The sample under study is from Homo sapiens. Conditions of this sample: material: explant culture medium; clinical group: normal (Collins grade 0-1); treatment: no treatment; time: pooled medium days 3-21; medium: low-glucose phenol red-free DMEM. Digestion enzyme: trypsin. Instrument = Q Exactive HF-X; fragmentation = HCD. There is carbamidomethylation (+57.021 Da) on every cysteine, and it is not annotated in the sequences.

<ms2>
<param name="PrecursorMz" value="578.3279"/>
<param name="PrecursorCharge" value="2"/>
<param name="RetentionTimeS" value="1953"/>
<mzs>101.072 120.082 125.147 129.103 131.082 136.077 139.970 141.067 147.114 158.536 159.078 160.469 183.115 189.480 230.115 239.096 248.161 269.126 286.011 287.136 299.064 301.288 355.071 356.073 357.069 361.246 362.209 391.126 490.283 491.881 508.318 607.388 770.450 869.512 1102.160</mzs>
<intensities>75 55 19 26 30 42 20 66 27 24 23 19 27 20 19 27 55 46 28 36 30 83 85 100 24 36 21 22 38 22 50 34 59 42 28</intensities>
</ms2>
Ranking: {"GTQVYVFLTK": "99%"}
Monoisotopic mass: 1154.6336 Da
Mass error: +6.6 ppm
Explained intensity: 57%
Protein: Hemopexin (HPX, P02790)
Protein positions: 323-332
Peptide ends: one end was not made by the enzyme
Annotation: 101.072 [Q immonium], 120.082 [F immonium], 129.103 [y1-H2O+], 131.082 [a2+], 136.077 [Y immonium], 141.067 [b2-H2O+], 147.114 [y1+], 159.078 [b2+], 230.115 [int. TQ], 248.161 [y2+], 269.126 [b3-H2O+], 287.136 [b3+], 361.246 [y3+], 362.209 [int. VYV], 490.283 [y8-H2O++], 508.318 [y4+], 607.388 [y5+], 770.450 [y6+], 869.512 [y7+]